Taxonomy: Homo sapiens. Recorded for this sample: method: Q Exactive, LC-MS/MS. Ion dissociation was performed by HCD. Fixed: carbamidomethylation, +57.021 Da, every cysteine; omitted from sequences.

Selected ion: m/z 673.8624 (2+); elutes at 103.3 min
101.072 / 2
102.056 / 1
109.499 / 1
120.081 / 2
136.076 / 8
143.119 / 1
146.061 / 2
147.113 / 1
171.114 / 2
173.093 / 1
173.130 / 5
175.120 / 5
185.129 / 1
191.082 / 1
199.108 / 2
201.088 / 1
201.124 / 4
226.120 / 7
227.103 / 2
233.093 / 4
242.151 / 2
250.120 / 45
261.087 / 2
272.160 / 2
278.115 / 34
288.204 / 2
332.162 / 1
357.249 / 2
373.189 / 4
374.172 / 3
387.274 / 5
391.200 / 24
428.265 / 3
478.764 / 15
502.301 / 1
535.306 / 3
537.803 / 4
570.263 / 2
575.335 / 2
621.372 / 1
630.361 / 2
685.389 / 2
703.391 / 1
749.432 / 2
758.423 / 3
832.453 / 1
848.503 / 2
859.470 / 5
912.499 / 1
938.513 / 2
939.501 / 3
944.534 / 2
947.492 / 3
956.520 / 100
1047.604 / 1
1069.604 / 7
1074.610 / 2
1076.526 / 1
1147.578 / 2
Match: (+43.01)-AYLPTQQDVLR (prob. 0.99)
Formula: C59H95N17O19
Theoretical neutral mass: 1345.6990 Da
Share of listed intensity explained: 77%
Backbone bonds with an ion: 9 of 10
Residues whose order the peaks leave open: A1-Y2
Explained peaks:
101.072 / 2 Imm-Q
102.056 / 1 ?
109.499 / 1 ?
120.081 / 2 ?
136.076 / 8 Imm-Y
143.119 / 1 ?
146.061 / 2 ?
147.113 / 1 ?
171.114 / 2 PT-CO internal
173.093 / 1 ?
173.130 / 5 ?
175.120 / 5 y1
185.129 / 1 ?
191.082 / 1 ?
199.108 / 2 PT internal
201.088 / 1 ?
201.124 / 4 ?
226.120 / 7 ?
227.103 / 2 ?
233.093 / 4 ?
242.151 / 2 ?
250.120 / 45 a2
261.087 / 2 ?
272.160 / 2 ?
278.115 / 34 b2
288.204 / 2 y2
332.162 / 1 ?
357.249 / 2 ?
373.189 / 4 b3-H2O
374.172 / 3 ?
387.274 / 5 y3
391.200 / 24 b3
428.265 / 3 ?
478.764 / 15 y8++
502.301 / 1 y4
535.306 / 3 y9++
537.803 / 4 ?
570.263 / 2 ?
575.335 / 2 ?
621.372 / 1 ?
630.361 / 2 y5
685.389 / 2 ?
703.391 / 1 ?
749.432 / 2 ?
758.423 / 3 y6
832.453 / 1 ?
848.503 / 2 ?
859.470 / 5 y7
912.499 / 1 ?
938.513 / 2 y8-H2O
939.501 / 3 y8-NH3
944.534 / 2 ?
947.492 / 3 ?
956.520 / 100 y8
1047.604 / 1 ?
1069.604 / 7 y9
1074.610 / 2 ?
1076.526 / 1 ?
1147.578 / 2 ?